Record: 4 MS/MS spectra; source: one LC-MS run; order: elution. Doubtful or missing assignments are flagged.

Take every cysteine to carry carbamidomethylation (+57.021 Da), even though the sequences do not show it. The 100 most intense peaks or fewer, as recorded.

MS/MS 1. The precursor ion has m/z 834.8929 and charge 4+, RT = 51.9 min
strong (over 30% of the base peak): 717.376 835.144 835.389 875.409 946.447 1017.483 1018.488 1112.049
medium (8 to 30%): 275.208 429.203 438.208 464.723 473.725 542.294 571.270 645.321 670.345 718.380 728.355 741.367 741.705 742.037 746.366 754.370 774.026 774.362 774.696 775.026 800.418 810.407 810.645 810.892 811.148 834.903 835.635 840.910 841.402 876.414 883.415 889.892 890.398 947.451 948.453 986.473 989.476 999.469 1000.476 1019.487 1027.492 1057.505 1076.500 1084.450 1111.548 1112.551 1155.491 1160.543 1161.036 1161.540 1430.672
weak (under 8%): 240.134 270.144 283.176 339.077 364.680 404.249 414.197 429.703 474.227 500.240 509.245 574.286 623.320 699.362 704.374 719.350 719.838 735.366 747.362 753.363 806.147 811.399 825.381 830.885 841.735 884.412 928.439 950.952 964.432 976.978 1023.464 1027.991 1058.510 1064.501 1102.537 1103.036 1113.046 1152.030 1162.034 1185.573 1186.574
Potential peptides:
  HLLPT(ph)SGAAATAAAAAAAAAAVTAAS(ph)TSYYGRDR	very weak, 15%
  HLLPTS(ph)GAAATAAAAAAAAAAVTAAS(ph)TSYYGRDR	very weak, 10%
  HLLPT(ph)SGAAATAAAAAAAAAAVT(ph)AASTSYYGRDR	very weak, 10%
  HLLPTS(ph)GAAATAAAAAAAAAAVT(ph)AASTSYYGRDR	very weak, 10%
The fragments leave the site open.
Marked peaks (top candidate): b8^2 (429.203) | b8^2 M+1 (429.703) | b9^2 (464.723) | b10^2 (500.240) | y8^2 (509.245) | b16-H2O^2 (719.350) | b16^2 (728.355) | y23^3 (746.366) | p-H3PO4^4 (810.407) | p^4 (834.903) | b9 (928.439) | b10 (999.469) | b10 M+1 (1000.476) | y8 (1017.483) | y8 M+1 (1018.488) | y8 M+2 (1019.487) | b26-H3PO4^2 (1111.548) | b26-H3PO4^2 M+1 (1112.049) | b26-H3PO4^2 M+2 (1112.551) | b26-H3PO4^2 M+3 (1113.046) | b26^2 (1160.543) | b26^2 M+1 (1161.036) | b26^2 M+2 (1161.540) | b26^2 M+3 (1162.034)

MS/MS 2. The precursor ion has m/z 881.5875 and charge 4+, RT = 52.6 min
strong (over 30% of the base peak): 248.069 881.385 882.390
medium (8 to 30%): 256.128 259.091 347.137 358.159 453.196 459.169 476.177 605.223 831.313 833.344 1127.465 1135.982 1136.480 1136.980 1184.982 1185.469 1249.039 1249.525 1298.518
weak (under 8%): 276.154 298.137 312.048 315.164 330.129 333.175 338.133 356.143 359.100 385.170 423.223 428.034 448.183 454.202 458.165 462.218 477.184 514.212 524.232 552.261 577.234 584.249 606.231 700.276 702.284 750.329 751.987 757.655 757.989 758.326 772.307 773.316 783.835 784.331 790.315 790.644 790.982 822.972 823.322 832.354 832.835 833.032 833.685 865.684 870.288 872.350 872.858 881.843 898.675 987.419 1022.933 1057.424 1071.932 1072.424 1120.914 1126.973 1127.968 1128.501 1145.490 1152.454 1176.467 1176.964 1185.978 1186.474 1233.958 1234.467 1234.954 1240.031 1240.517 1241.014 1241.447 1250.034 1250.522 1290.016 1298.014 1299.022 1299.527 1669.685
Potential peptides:
  SCVEEPEPEPEAT(ph)EGDGDKKGNAEGS(ph)SDEEGK	weak, 60%
  SCVEEPEPEPEAT(ph)EGDGDKKGNAEGSS(ph)DEEGK	very weak, 30%
The fragments leave the site open.
Marked peaks (top candidate): b2 (248.069) | int(PEA) (298.137) | y3-H2O (315.164) | y3 (333.175) | int(EEP-H2O) (338.133) | b3 (347.137) | int(EEP) (356.143) | int(VEE) (358.159) | a4 (448.183) | int(EPEP) (453.196) | int(EPEP) M+1 (454.202) | b4-H2O (458.165) | y4 (462.218) | b4 (476.177) | b4 M+1 (477.184) | int(PEPEA) (524.232) | b5 (605.223) | b5 M+1 (606.231) | y8-H3PO4 (790.315) | y23^3 (822.972) | b7 (831.313) | y8-H2O (870.288) | y21-H3PO4^2 (1071.932) | y21-H3PO4^2 M+1 (1072.424) | y21^2 (1120.914) | b21-H2O^2 (1152.454) | y23^2 (1233.958) | y23^2 M+1 (1234.467) | y25-H3PO4^2 (1298.014) | y25-H3PO4^2 M+1 (1298.518) | y25-H3PO4^2 M+2 (1299.022) | y25-H3PO4^2 M+3 (1299.527)

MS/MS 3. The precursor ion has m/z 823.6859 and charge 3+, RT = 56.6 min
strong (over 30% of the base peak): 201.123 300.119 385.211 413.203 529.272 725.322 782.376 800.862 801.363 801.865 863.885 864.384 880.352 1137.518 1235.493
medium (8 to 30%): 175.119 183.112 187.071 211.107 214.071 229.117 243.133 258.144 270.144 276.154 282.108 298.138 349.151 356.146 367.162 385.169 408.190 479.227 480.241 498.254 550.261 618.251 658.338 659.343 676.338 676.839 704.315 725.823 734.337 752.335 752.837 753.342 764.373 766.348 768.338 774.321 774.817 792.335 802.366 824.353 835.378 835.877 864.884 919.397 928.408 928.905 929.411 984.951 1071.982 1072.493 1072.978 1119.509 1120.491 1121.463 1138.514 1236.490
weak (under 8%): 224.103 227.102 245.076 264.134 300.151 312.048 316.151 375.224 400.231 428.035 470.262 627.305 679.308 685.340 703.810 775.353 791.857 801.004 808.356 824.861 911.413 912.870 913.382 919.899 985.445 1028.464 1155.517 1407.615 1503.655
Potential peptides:
  EVSSLEGS(ph)PPPCRGQEEAACTK	very strong, 99%
Molecular formula: C96H158N29O41PS2; Explained intensity: 42%; Stretches of unproven order: E1-V2, S4-E6, G7-S8, P11-Q15, C20-K22
Marked peaks: a2 (201.123) | b2-H2O (211.107) | b2 (229.117) | b3-H2O (298.138) | b3 (316.151) | b4-H2O (385.169) | y3 (408.190) | y4 (479.227) | b5-H2O (498.254) | y5 (550.261) | y6 (679.308) | y12^2 (703.810) | y13^2 (752.335) | y13^2 M+1 (752.837) | y13^2 M+2 (753.342) | y14-H2O^2 (791.857) | y14^2 (800.862) | y14^2 M+1 (801.363) | y14^2 M+2 (801.865) | y14^2 M+3 (802.366) | y7 (808.356) | y15-H3PO4^2 (835.378) | y15-H3PO4^2 M+1 (835.877) | y16-H3PO4^2 (863.885) | y16-H3PO4^2 M+1 (864.384) | y16-H3PO4^2 M+2 (864.884) | b17-H3PO4^2 (911.413) | y16^2 (912.870) | y17-H3PO4^2 (928.408) | y17-H3PO4^2 M+1 (928.905) | y17-H3PO4^2 M+2 (929.411) | y18-H3PO4^2 (984.951) | y18-H3PO4^2 M+1 (985.445) | y19-H3PO4^2 (1028.464) | y20-H3PO4^2 (1071.982) | y20-H3PO4^2 M+1 (1072.493) | y13 (1503.655)

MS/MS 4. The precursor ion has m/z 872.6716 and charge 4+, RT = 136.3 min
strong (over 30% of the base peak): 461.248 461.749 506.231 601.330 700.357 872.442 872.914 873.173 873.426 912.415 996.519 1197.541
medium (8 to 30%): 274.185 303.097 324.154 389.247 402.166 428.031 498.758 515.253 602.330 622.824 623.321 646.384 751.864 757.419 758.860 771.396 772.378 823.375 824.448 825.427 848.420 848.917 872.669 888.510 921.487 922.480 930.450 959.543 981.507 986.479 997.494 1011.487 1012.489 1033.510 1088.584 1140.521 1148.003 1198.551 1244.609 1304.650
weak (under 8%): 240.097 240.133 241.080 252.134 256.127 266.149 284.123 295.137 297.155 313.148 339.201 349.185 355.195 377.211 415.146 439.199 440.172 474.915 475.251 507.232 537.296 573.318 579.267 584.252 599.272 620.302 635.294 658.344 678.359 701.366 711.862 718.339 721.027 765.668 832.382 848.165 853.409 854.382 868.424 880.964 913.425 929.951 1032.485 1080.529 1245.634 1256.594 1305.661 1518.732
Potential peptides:
  (ac)-SYGRPPPDVEGMTSLKVDNLTYRTS(ph)PDTLR	moderate, 70%
  (ac)-SYGRPPPDVEGMTSLKVDNLTY(ph)RTSPDTLR	very weak, 15%
The fragments leave the site open.
Marked peaks (top candidate): y3 (389.247) | b4 (506.231) | b4 M+1 (507.232) | b11^2 (599.272) | y5 (601.330) | y5 M+1 (602.330) | y15^3 (620.302) | y12^2 (758.860) | y7-H3PO4 (771.396) | p-H3PO4^4 (848.165) | p-H3PO4^4 M+1 (848.420) | p^4 (872.669) | p^4 M+1 (872.914) | p^4 M+2 (873.173) | p^4 M+3 (873.426) | y15-H3PO4^2 (880.964) | b8 (912.415) | b8 M+1 (913.425) | y15^2 (929.951) | y15^2 M+1 (930.450) | b18^2 (986.479) | b9 (1011.487) | b9 M+1 (1012.489) | y18^2 (1080.529) | b10 (1140.521) | b11 (1197.541) | b11 M+1 (1198.551)

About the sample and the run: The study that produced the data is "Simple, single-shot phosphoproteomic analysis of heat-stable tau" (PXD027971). Species listed for the study: Macaca mulatta and Rattus norvegicus. The study develops an antibody-free, single-shot LC-MS/MS method to profile phosphorylation across the whole heat-stable tau protein, first in young versus aged rat frontal cortex and then in rhesus macaque prefrontal cortex. Macaques of different ages, young (<18 years) and aged (>18 years), including an aged animal with known low tau phosphorylation, were analysed. Each sample was run as total lysate and after TiO2 phosphopeptide enrichment, using either DTT or TCEP reduction. Sample conditions: material: dorsolateral prefrontal cortex; time: 28.6 years of age; age group: aged; extract: heat-stable fraction, TiO2 phosphopeptide enrichment. Enzyme: trypsin. The experiment used Q Exactive as its mass spectrometer.